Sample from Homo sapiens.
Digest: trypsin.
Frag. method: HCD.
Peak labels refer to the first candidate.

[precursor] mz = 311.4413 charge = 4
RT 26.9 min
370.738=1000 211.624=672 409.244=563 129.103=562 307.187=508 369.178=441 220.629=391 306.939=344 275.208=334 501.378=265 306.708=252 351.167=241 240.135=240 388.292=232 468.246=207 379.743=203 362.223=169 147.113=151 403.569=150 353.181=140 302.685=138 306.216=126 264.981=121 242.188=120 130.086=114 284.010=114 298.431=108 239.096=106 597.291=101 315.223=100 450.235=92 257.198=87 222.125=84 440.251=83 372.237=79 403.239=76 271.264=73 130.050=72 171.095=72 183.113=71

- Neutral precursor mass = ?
  The value is 1241.736 Da, the product of (m/z − 1.00728) and 4.

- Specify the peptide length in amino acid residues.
  The peptide is 10 residues long.

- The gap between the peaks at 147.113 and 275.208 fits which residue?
  Gap of 128.095 observed, consistent with residue mass 128.095 for lysine (K).

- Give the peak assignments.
  y1+ +K (147.113), y2+ +K (275.208), y3+ +I (388.292), y4+ +L (501.378), y5++ +Q (315.223), y6++ +E (379.743), y9+++ +KEV (372.237), y1-H2O+ (129.103), y1-NH3+ (130.086), y2-H2O+ (257.198), y5-NH3++ (306.708), y6-H2O++ (370.738), b2-NH3+ (240.135), b3-NH3+ (369.178), b4-NH3+ (468.246), b5-NH3+ (597.291), precursor-H2O++++ (306.939), precursor-NH3++++ (307.187), internal IK (242.188)

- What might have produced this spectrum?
  * QKEVEQLIKK, near certain, 99%